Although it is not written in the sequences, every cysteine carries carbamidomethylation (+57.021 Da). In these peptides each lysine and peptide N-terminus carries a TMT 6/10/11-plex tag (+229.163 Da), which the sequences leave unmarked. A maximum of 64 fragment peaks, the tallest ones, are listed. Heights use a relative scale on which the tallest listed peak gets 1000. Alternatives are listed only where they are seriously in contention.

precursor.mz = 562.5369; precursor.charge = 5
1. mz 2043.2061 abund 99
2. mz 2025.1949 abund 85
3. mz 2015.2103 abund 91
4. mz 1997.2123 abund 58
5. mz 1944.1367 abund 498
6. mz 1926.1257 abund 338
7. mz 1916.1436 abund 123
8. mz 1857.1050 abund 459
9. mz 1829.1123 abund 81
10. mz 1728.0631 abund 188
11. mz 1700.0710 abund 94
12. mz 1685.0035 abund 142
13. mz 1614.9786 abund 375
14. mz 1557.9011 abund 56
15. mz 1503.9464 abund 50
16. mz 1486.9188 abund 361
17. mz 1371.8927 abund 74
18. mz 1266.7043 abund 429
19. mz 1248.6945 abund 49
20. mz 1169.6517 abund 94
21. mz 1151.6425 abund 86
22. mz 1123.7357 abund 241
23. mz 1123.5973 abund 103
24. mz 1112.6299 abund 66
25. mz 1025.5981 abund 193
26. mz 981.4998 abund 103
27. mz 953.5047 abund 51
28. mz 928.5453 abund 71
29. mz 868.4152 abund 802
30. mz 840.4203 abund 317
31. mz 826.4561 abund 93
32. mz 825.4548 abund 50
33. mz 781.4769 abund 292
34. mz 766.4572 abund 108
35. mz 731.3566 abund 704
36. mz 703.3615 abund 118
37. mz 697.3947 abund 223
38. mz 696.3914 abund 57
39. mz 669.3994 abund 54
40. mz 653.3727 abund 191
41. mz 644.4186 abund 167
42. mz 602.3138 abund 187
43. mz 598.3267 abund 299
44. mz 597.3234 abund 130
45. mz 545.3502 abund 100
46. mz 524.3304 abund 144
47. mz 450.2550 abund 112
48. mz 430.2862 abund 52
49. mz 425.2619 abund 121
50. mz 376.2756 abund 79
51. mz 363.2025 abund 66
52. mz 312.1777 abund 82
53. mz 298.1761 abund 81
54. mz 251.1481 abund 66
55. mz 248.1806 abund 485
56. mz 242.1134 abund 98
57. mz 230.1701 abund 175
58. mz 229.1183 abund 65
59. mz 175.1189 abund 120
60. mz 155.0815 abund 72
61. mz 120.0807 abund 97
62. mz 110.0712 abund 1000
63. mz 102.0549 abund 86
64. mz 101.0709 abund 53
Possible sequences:
1. ALKENKDQLESVLEVLHR | confident
Modifications: only the fixed ones; Theoretical neutral mass: 2807.6478 Da; Precursor error: +0.1 ppm; Matched intensity: 43%; Backbone bonds with an ion: 12 of 17; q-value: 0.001; Protein match: Pleckstrin homology domain-containing family A member 7 (PLEKHA7, Q6IQ23); Residues: 714-731; Protein's organism: Homo sapiens; Observed mass: 2807.648 Da
Peak assignments: y1 175.1189; y2 312.1777; y3 425.2619; y4 524.3304; y5 653.3727; y6 766.4572; b6 1371.8927; b7 1486.9188; b8 1614.9786; b9 1728.0631; b10 1857.1050; b11 1944.1367; b12 2043.2061; b11-H2O 1926.1257; b12-H2O 2025.1949; a9 1700.0710; a10 1829.1123; a11 1916.1436; a12 2015.2103; immonium Q 101.0709; immonium E 102.0549; immonium H 110.0712; cleaved tag 230.1701

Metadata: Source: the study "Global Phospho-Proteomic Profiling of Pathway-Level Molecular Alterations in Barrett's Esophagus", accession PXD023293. Organism of origin: Homo sapiens. Experimental condition: material: esophageal biopsy; multiplexed: Barrett's esophagus, paired adjacent normal and non-Barrett's control biopsies. Protein digestion was performed with trypsin. Data were collected on Q Exactive HF-X. Multiply charged fragments may be listed at their singly charged m/z, since the data were charge-deconvoluted.